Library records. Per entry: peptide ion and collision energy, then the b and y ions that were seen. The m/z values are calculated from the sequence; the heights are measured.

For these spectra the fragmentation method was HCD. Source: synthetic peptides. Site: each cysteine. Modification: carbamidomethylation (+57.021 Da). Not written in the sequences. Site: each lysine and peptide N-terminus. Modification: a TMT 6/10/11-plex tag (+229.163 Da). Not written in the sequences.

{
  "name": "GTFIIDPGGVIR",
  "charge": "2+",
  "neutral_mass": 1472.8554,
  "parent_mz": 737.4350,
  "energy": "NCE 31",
  "mz_array": [175.119, 287.192, 388.239, 535.308, 598.367, 648.392, 761.476, 876.503],
  "intensity_array": [50, 20, 30, 40, 999, 50, 30, 390],
  "ion": ["y1", "b1", "b2", "b3", "y6", "b4", "b5", "b6"]
}

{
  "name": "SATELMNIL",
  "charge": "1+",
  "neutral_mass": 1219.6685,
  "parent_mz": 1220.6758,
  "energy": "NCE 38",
  "mz_array": [317.202, 388.239, 489.287, 618.330, 731.414, 862.454, 976.497, 1089.581],
  "intensity_array": [200, 260, 260, 999, 519, 230, 230, 30],
  "ion": ["b1", "b2", "b3", "b4", "b5", "b6", "b7", "b8"]
}

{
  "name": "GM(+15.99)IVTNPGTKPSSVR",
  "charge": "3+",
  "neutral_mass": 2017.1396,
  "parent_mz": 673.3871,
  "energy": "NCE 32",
  "mz_array": [175.119, 274.187, 287.192, 361.219, 434.227, 448.251, 451.785, 502.309, 530.819, 545.304, 547.311, 579.346, 636.367, 646.380, 686.891, 736.425, 737.429, 747.427, 792.967, 829.471, 861.470, 866.485, 872.987, 902.562, 922.521, 1003.610, 1060.631, 1157.684, 1271.727],
  "intensity_array": [556, 51, 82, 21, 93, 21, 113, 72, 21, 422, 175, 999, 546, 876, 227, 247, 566, 113, 144, 41, 319, 62, 124, 72, 278, 93, 82, 309, 62],
  "ion": ["y1", "y2", "b1", "y3", "b2", "y4", "y6^2", "y7^2", "y8^2", "y5", "b3", "y9^2", "y10^2", "b4", "y11^2", "y12^2", "b10^2", "b5", "y13^2", "b12^2", "b6", "y14^2", "b13^2", "y6", "b14^2", "y7", "y8", "y9", "y10"]
}

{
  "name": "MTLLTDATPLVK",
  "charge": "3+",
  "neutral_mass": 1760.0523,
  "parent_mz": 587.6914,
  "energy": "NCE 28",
  "mz_array": [343.244, 376.276, 393.768, 475.344, 575.342, 588.428, 685.481, 688.427, 789.474, 904.501, 975.538, 1076.586],
  "intensity_array": [509, 280, 40, 300, 110, 999, 589, 160, 80, 190, 140, 200],
  "ion": ["y4^2", "y1", "y5^2", "y2", "b3", "y3", "y4", "b4", "b5", "b6", "b7", "b8"]
}